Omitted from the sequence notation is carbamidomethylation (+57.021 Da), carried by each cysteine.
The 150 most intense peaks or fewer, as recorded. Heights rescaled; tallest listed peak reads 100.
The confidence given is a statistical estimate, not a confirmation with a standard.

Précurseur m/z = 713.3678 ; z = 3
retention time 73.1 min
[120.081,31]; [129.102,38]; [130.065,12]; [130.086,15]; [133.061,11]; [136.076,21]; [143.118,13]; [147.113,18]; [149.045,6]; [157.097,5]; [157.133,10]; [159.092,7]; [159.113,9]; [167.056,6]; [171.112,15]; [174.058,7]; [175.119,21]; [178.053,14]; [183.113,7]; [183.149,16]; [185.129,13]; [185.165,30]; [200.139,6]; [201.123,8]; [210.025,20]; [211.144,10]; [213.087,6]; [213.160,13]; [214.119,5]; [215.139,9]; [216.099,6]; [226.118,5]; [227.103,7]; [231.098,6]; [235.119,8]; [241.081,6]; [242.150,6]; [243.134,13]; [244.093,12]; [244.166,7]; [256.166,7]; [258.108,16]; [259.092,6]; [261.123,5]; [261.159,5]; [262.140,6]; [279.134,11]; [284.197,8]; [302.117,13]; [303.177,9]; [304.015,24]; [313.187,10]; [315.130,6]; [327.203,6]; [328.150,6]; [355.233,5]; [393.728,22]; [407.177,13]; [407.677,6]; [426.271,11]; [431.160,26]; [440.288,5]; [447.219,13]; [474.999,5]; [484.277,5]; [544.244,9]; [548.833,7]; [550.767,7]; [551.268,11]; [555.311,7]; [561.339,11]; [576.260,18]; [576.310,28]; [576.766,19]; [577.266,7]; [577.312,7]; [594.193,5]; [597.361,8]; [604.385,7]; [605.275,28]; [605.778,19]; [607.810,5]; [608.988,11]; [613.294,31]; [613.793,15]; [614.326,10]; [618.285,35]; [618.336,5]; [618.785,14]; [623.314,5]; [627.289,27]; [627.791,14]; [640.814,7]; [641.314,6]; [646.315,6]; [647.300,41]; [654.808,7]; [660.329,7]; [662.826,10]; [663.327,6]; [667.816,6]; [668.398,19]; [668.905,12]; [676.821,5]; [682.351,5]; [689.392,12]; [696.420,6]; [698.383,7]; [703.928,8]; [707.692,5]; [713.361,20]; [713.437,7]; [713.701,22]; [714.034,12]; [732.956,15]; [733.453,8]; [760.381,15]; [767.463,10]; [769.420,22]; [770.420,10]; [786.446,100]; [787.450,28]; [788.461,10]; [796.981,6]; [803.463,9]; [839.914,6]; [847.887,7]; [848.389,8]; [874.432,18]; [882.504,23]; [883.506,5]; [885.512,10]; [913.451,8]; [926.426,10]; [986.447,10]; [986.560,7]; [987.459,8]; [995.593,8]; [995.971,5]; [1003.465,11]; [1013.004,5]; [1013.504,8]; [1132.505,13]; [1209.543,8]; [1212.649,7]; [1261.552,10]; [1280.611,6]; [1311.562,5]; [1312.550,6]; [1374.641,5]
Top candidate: IAQFLSDIPETVPLSTVNR plus a calcium ion in place of two protons (+37.947 Da), site not determined
Posterior probability: 90%
Protein match: 3-ketoacyl-CoA thiolase, peroxisomal (ACAA1, P09110)
What each peak is: 175.119 y(1), 576.310 y(5), 689.392 y(6), 786.446 y(7), 393.728 y(7)++, 885.512 y(8), 986.560 y(9), 1212.649 y(11), 839.914 y(15)++, 913.451 y(16)++, 1013.004 y(18)++, 185.129 b(2), 313.187 b(3), 926.426 b(8), 769.420 y(7)-NH3, 157.133 a(2), 707.692 precursor-NH3+++, 713.361 precursor+++, 328.150 int PET, 120.081 Imm-F, 577.312 y(5) 13C, 713.701 precursor+++ 13C, 714.034 precursor+++ 13C2, 770.420 y(7)-NH3 13C, 787.450 y(7) 13C, 1013.504 y(18)++ 13C

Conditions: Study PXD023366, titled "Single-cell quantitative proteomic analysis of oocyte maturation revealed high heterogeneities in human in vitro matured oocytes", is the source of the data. Species of origin: Homo sapiens. Recorded for this sample: material: oocyte (single cell); time: metaphase II; treatment: in vitro maturation. Protein digestion was performed with trypsin. The spectra come from Q Exactive HF, and fragmentation was by HCD.